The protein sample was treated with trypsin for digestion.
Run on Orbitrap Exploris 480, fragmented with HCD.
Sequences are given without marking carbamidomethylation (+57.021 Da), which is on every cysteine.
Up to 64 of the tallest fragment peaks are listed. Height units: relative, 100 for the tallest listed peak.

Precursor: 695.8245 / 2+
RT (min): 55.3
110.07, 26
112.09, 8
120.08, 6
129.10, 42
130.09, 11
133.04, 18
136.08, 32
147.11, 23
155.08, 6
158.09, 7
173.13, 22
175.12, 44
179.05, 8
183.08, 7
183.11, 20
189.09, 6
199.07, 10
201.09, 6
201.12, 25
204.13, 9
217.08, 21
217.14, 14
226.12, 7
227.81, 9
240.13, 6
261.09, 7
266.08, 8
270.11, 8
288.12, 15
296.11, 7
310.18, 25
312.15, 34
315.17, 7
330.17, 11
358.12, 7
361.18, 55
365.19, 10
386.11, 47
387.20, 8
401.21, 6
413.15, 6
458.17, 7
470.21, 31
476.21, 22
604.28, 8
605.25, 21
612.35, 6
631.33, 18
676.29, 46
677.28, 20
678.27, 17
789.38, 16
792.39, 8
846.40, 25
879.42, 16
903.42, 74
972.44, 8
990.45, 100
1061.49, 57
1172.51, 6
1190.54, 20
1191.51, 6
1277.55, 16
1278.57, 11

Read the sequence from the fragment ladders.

Precursor record: m/z 695.8245 | charge 2+ | neutral mass 1389.634 Da.

From the C-terminus, the y series, with water plus one proton (19.018) as its origin:
y1 175.12: +156.10 = R
y 361.18: +186.06 = possibly W, or A + D, or E + G
y 476.21: +115.03 = possibly D
y 605.25: +129.04 = E
y 676.29: +71.04 = A
y 789.38: +113.09 = L/I
y 846.40: +57.02 = G
y 903.42: +57.02 = G
y 990.45: +87.03 = S
y 1061.49: +71.04 = A
y 1190.54: +129.05 = E
Beyond the last y ion, up to the whole peptide (MH+): 200.10 = possibly L/I + S, or T + V

Start at 1.007 (a proton) and follow the b series from the N-terminus:
b2 201.12: +200.11 = possibly L/I + S, or T + V
b3 330.17: +129.05 = E
b4 401.21: +71.04 = A

Result: [200.11 Da]EASGGLAE[115.03 Da][186.06 Da]R, incomplete where a mass is shown. Read L as L or I.

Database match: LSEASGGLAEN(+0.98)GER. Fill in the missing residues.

LS weighs 200.116, for the gap of 200.11.
N(+0.98) weighs 115.027, for the gap of 115.03.
GE weighs 186.064, for the gap of 186.06.
Peptide mass: 1389.637 Da (calculated).

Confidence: very strong, 99%
Fragment matches:
ion	m/z
imm R-NH3	112.09
y1-NH3	158.09
a2	173.13
y1	175.12
internal EA-H2O	183.08
b2-H2O	183.11
internal SE-CO	189.09
internal SE-H2O	199.07
internal EA	201.09
b2	201.12
internal SE	217.08
internal SEA-H2O	270.11
internal SEA	288.12
b3-H2O	312.15
internal SGGL	315.17
b3	330.17
y3	361.18
b4	401.21
y4	476.21
y5	605.25
y6	676.29
y7	789.38
y8	846.40
y9	903.42
y10-H2O	972.44
y10	990.45
y11	1061.49
y12-H2O	1172.51
y12	1190.54
y13	1277.55